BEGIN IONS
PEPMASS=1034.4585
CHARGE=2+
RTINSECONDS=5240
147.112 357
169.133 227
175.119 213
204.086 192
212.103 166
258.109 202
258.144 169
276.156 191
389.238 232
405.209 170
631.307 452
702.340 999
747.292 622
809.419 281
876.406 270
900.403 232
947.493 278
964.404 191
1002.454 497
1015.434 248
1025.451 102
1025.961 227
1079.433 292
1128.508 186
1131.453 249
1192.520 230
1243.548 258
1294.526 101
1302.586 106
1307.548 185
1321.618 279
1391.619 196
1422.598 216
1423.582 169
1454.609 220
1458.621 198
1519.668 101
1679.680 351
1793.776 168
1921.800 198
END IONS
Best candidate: KVQEEFDIDM(+15.99)DAPETER
Conf.: 99%
Modified residues: oxidation on M10; Formula: C86H134N22O35S; Theoretical neutral mass: 2066.9103 Da; Matched intensity: 45%; Bond coverage: 9 of 16; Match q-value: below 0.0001; Precursor neutral mass: 2066.902 Da
Peak identities:
175.12  y1
405.21  y3
631.31  y5
702.34  y6
964.40  y8
1079.43  y9
1192.52  y10
1307.55  y11
1454.61  y12
876.41  b7
900.40  y8-64
1015.43  y9-64
1243.55  y11-64
1921.80  y16-18
1302.59  b11-64
1025.45  precursor-18^2+
1025.96  precursor-17^2+

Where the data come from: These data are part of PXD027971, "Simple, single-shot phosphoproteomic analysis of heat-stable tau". The study covers Macaca mulatta and Rattus norvegicus. Conditions of this sample: material: dorsolateral prefrontal cortex; time: 28.6 years of age; age group: aged; extract: heat-stable fraction, total lysate (unenriched). Digestion of the proteins employed trypsin. Instrument: Q Exactive.